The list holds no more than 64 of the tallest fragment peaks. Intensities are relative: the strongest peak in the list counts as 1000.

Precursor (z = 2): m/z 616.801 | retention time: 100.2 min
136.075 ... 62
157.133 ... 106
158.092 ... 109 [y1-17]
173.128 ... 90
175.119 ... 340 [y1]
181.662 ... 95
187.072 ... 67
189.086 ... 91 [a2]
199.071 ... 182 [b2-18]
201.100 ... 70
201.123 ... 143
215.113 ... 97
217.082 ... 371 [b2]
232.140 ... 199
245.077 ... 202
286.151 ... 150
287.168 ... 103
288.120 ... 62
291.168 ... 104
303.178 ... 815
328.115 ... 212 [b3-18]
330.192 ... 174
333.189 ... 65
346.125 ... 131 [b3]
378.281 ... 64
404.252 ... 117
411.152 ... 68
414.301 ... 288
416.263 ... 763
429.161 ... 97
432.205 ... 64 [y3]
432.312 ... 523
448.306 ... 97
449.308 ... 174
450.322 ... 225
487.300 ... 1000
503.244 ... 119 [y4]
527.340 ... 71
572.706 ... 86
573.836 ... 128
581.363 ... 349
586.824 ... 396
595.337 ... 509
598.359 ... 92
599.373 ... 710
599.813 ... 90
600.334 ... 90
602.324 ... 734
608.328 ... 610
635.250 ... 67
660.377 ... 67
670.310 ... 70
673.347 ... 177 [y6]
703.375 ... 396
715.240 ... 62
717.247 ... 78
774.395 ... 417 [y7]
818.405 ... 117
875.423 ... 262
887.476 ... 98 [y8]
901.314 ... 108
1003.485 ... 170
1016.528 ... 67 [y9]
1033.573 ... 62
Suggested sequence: DTEITAVAC[Carbamidomethyl]PR
Reliability: 0.99
Competing matches: none
Elemental formula: C50H85N15O19S
Theoretical neutral mass: 1231.5867 Da
Share of listed intensity explained: 17%
Bond coverage: 7 of 10

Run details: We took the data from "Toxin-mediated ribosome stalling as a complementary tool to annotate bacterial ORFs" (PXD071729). The analysed material came from Mycobacterium tuberculosis H37Rv. The peptides result from digestion with trypsin. Instrument of acquisition: Orbitrap Eclipse.